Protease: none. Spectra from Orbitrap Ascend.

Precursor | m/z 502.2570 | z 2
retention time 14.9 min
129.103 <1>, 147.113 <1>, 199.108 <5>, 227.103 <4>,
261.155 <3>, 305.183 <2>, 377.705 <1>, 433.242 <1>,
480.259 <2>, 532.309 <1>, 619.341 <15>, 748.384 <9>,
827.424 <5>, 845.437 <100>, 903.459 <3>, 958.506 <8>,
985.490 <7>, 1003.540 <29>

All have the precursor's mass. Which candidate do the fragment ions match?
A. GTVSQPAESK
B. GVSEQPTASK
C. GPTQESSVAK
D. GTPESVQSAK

D
The matched b and y ions number 2 for A, 2 for B, 2 for C and 7 for D.

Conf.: high
Peak assignments: 147.113 y1; 305.183 y3; 433.242 y4; 532.309 y5; 619.341 y6; 748.384 y7; 845.437 y8; 129.103 y1-H2O; 827.424 y8-H2O; 199.108 internal-TP; 227.103 internal-PE